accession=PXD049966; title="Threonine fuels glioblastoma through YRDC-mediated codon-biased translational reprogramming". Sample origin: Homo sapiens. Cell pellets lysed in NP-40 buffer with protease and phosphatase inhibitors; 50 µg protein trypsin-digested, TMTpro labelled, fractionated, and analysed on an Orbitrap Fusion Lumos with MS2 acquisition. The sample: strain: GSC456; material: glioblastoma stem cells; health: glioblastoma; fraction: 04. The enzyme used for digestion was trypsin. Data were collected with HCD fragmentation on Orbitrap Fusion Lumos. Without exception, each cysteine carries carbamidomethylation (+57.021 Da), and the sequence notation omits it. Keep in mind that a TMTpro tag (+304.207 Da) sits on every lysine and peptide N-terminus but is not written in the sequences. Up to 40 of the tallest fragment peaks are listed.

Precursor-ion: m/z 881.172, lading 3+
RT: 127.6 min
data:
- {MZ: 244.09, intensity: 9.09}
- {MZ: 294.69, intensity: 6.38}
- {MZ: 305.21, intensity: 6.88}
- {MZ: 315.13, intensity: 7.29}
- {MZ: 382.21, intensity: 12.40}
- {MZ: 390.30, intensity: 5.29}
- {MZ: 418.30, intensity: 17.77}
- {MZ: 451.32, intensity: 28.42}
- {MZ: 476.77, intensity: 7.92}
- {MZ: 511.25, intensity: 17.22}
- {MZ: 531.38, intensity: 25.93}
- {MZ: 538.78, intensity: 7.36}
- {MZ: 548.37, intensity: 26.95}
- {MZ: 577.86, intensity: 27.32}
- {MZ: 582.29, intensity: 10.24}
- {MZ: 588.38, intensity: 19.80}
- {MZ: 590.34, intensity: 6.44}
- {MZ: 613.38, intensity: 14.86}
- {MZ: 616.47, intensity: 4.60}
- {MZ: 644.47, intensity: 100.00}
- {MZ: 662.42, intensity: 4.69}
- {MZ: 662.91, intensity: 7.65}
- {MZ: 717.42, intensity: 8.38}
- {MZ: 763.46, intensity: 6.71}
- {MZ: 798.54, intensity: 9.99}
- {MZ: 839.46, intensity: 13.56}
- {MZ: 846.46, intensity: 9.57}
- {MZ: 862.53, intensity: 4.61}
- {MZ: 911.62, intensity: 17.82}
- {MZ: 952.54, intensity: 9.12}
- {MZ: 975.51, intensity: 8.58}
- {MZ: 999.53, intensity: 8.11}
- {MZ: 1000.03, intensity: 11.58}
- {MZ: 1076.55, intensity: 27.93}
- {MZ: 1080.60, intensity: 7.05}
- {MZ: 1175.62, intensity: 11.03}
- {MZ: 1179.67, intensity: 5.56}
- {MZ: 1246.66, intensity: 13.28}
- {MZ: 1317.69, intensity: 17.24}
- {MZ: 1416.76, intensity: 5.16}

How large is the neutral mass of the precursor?
2640.494 Da, the result of (m/z minus 1.00728) times 3.

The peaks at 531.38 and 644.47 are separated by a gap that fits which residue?
The gap equals 113.09 and corresponds to leucine or isoleucine (L/I), which has a residue mass of 113.08.

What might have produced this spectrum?
ILIPGINEAVAAVTEEEHK
P(correct): 99%

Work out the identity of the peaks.
244.09 (int. NE), 294.69 (y2^2), 305.21 (whole tag), 315.13 (int. NEA), 382.21 (int. PGIN), 390.30 (a1), 418.30 (b1), 451.32 (y1), 511.25 (int. PGINE), 531.38 (b2), 538.78 (y6^2), 582.29 (int. PGINEA), 588.38 (y2), 616.47 (a3), 644.47 (b3), 717.42 (y3), 798.54 (b5), 846.46 (y4), 911.62 (b6), 975.51 (y5), 999.53 (y16^2), 1000.03 (y16^2 13C), 1076.55 (y6), 1175.62 (y7), 1246.66 (y8), 1317.69 (y9), 1416.76 (y10)

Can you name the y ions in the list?
y1, y2, y3, y4, y5, y6, y7, y8, y9, y10 and y16.